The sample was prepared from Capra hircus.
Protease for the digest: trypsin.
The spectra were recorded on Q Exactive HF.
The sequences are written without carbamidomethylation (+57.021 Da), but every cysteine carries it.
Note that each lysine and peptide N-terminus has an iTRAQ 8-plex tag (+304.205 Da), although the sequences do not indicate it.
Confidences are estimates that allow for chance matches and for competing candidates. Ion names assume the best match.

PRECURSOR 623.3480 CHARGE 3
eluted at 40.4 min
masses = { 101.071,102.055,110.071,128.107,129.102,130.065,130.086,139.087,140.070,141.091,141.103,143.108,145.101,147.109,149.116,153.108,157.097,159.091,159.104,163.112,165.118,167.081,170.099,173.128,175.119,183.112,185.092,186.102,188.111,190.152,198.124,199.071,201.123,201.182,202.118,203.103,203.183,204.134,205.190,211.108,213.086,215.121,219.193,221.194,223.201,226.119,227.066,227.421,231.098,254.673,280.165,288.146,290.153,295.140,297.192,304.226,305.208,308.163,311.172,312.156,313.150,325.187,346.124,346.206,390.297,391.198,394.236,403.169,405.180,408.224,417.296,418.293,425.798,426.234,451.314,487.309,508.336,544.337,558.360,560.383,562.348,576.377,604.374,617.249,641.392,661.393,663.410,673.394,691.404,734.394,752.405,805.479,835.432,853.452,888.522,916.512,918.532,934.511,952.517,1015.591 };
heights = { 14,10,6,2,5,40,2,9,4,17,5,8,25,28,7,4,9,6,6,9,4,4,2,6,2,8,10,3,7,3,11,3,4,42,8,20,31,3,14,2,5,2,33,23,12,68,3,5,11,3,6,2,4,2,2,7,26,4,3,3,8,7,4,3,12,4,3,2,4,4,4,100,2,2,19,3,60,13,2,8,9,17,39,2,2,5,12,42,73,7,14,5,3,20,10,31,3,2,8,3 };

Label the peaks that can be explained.
418.293 is b1; 691.404 is b3; 508.336 is y2; 673.394 is b3-H2O; 604.374 is b2; 916.512 is b5; 305.208 is tag ion; 853.452 is y5; 451.314 is y1; 576.377 is a2; 752.405 is y4; 101.071 is imm Q; 663.410 is a3; 390.297 is a1; 888.522 is a5; 102.055 is imm E; 313.150 is internal SPQ; 952.517 is y6; 325.187 is internal PQV; 734.394 is y4-H2O; 159.091 is imm W; 346.124 is internal TED; 254.673 is y2++; 835.432 is y5-H2O; 1015.591 is b6; 426.234 is internal PQVT; 295.140 is internal SPQ-H2O; 934.511 is y6-H2O

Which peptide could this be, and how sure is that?
LWSPQVTEDGK - 99%

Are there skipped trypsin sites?
There are none.

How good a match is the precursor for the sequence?
Since the calculated m/z is 623.3506, the error works out to -4.2 ppm.

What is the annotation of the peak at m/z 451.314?
For m/z 451.314, the assignment is y1: the last residue (K), charge 1+.